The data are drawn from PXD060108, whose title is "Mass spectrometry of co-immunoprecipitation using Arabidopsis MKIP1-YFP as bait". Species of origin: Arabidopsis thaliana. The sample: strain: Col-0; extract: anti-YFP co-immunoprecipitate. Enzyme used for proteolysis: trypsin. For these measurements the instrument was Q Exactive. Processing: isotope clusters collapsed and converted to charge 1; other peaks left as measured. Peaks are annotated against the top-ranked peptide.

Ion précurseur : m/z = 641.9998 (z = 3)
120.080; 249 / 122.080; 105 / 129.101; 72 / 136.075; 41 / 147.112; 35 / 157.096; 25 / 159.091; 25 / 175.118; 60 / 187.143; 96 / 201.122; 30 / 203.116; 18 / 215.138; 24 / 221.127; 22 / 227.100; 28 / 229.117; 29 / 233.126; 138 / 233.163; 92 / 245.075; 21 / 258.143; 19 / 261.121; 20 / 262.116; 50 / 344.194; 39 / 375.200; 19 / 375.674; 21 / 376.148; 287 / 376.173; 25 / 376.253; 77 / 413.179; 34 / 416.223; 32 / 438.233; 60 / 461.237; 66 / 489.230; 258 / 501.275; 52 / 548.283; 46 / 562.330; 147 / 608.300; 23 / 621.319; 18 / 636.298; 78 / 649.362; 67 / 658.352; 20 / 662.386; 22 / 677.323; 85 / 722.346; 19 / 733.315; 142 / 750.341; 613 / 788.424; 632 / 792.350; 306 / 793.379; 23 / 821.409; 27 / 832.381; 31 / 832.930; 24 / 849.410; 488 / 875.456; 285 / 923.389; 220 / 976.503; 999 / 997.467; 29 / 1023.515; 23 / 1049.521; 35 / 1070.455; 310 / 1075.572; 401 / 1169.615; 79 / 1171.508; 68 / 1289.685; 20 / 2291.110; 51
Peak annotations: immonium F 120.080; y1-H2O 129.101; immonium Y 136.075; y1 147.112; immonium W 159.091; internal VT 201.122; internal PE 227.100; internal DI 229.117; a2 233.126; b2 261.121; internal FN 262.116; internal IFN 375.200; b3 376.148; y3 376.253; internal PEW 413.179; internal WTK 416.223; y7(2+) 438.233; a4 461.237; b4 489.230; y4 562.330; a5 608.300; b5 636.298; a6 722.346; b6-NH3 733.315; b6 750.341; y6 788.424; a7 821.409; b7-NH3 832.381; b7 849.410; y7 875.456; y8 976.503; b9 1049.521; y9 1075.572
Proposed peptide: PYDIFNVVTSPEWTKK - 0.99
Precursor error: -0.1 ppm; Explained intensity: 73%; Bonds covered: 12 of 15; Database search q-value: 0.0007; Precursor neutral mass: 1922.978 Da; Stretches of unproven order: P1-Y2, P11-E12, T14-K15